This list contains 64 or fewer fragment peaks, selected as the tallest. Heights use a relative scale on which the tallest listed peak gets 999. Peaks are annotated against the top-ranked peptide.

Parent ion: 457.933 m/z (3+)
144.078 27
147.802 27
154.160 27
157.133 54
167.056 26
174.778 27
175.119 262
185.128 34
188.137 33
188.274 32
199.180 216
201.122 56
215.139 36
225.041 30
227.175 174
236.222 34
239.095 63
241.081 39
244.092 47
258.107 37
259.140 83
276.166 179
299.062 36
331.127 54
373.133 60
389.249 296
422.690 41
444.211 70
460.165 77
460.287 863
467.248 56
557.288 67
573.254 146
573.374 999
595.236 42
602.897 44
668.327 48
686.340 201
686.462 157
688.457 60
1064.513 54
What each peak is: 157.133 is internal LA-CO | 175.119 is y1+ | 185.128 is internal LA | 199.180 is a2+ | 201.122 is internal LS | 215.139 is internal IT | 227.175 is b2+ | 244.092 is internal DQ | 258.107 is internal QE | 259.140 is y2-NH3+ | 276.166 is y2+ | 331.127 is internal SDQ | 373.133 is internal DQE | 389.249 is y3+ | 444.211 is internal LSDQ | 460.165 is internal SDQE | 460.287 is y4+ | 557.288 is b5+ | 573.374 is y5+ | 668.327 is b6-H2O+ | 686.340 is b6+ | 686.462 is y6+
Peptide call: ILSDQEILAITR
Confidence: 0.99
Molecular formula: C60H106N16O20
Bond coverage: 8 of 11
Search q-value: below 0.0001
Measured neutral mass: 1370.777 Da
Stretches of unproven order: S3-Q5

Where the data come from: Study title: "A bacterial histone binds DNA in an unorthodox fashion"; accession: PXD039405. Sample conditions: organism: Bdellovibrio bacteriovorus; material: cells; extract: whole cell extract; method: Q Exactive, HCD, 120 min gradient. The enzyme used for digestion was trypsin. The method of fragmentation was HCD.